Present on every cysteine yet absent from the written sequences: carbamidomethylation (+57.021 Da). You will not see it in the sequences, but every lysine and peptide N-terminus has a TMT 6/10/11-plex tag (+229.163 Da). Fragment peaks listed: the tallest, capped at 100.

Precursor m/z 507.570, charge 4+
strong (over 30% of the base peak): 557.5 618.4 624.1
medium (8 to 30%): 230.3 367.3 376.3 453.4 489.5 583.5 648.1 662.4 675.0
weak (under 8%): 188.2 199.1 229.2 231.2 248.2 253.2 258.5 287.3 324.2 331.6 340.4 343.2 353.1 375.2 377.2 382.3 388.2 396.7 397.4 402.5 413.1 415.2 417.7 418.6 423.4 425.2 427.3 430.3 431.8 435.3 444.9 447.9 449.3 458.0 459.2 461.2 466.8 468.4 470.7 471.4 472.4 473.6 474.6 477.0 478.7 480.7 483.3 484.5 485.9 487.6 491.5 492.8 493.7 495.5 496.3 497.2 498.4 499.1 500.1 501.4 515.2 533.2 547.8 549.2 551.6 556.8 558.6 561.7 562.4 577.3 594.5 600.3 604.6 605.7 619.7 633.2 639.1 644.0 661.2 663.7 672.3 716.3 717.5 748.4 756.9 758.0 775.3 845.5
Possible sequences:
1. LSFREFLLIFRK (99%)
Explained intensity: 24%; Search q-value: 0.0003; From protein: EF-hand domain-containing protein D2 (EFHD2, Q96C19); Position in protein: 148-159; Organism: Homo sapiens; Residues whose order the peaks leave open: L1-S2, F6-L7, F10-R11
Fragment annotation: b8++ at 618.4, y8++ at 648.1, y7++ at 583.5, b9++ at 675.0, y5++ at 453.4, y1 at 376.3, b4++ at 367.3, y3-NH3 at 662.4, b2 at 430.3, b3 at 577.3, y1 13C at 377.2

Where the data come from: The sample comes from Homo sapiens. Digestion: trypsin. Peptides were fragmented with CID and the spectra were recorded on Orbitrap Fusion. Expect fragment mass errors of up to 0.5 m/z.